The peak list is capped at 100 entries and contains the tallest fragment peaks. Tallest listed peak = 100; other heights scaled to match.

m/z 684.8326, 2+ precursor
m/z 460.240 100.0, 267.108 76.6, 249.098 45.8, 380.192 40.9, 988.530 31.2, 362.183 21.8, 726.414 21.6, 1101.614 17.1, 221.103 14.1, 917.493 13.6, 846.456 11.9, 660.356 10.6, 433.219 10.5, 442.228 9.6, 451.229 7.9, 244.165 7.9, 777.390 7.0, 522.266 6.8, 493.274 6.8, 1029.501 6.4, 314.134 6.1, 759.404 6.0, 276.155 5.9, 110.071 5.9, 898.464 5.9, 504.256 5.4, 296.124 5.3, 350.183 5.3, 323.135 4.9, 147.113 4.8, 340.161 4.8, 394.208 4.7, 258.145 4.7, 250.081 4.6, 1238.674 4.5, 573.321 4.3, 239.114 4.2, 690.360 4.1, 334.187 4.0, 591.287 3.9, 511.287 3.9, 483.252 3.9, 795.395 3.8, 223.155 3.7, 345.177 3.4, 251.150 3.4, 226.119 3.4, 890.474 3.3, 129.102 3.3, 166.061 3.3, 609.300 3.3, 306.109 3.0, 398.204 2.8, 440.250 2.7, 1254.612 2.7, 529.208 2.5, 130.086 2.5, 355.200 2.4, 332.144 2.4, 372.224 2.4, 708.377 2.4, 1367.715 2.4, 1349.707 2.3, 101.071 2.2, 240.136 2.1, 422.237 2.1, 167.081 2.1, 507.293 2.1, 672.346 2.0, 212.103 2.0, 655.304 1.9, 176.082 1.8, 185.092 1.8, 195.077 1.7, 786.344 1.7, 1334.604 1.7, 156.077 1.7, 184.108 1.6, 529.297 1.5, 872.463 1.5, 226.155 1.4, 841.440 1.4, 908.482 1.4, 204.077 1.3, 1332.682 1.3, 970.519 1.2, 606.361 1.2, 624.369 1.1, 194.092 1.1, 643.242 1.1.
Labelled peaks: Q immonium at 101.071 | y1-H2O+ at 129.102 | y1-NH3+ at 130.086 | y1+ at 147.113 | a2+ at 184.108 | b2-H2O+ at 194.092 | b2-NH3+ at 195.077 | b2+ at 212.103 | y2-H2O+ at 226.155 | y2+ at 244.165 | b3-NH3+ at 323.135 | b3+ at 340.161 | y3-NH3+ at 355.200 | y3+ at 372.224 | y7+ at 726.414 | y8+ at 841.440 | y9+ at 898.464 | y10+ at 1029.501 | y12+ at 1254.612
Assignment: NPQMGDPGSLQPK, 0.90
Modifications: none | Chemical formula: C57H93N17O20S | Precursor error: +0.2 ppm | Matched intensity: 12% | Neutral mass: 1367.651 Da | Order not fixed by the main ion series: P7-L10

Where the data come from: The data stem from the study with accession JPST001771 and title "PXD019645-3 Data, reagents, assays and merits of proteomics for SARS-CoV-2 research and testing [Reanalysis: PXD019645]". Cell lysates digested, peptides fractionated into many fractions (possibly stable isotope labelled), analysed by LC-MS/MS on an Orbitrap Fusion Lumos; reanalysed with MaxQuant. Sample conditions: material: cells. The enzyme used for digestion was trypsin. The mass spectrometer used for acquisition was Orbitrap Fusion Lumos.